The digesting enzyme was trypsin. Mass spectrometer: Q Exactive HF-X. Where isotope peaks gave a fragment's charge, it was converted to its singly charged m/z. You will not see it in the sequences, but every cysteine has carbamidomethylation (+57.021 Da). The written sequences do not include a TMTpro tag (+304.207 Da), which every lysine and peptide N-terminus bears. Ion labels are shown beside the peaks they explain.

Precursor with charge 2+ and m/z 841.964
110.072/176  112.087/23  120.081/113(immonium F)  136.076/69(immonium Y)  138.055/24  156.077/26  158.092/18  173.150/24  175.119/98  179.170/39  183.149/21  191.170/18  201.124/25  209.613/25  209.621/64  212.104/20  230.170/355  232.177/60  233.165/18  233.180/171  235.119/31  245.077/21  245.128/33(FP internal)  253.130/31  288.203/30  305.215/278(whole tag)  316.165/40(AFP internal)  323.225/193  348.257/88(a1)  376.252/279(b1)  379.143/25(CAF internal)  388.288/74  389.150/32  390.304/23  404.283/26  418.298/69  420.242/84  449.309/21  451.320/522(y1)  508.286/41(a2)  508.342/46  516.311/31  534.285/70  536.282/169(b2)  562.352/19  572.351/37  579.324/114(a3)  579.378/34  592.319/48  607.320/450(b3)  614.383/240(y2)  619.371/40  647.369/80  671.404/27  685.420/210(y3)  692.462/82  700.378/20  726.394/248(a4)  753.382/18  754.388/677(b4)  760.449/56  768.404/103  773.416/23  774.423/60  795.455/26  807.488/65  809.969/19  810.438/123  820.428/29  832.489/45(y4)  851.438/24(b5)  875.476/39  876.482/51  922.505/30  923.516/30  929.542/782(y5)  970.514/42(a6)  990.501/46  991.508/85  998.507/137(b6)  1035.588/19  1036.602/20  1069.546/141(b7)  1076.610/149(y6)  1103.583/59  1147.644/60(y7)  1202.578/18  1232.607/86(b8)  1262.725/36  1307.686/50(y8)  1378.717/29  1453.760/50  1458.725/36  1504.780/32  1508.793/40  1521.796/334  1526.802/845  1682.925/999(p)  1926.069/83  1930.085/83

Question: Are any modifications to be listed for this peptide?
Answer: Negative.

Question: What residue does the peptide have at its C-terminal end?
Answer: K (lysine).

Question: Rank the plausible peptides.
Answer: ACAFPFAYK (99%)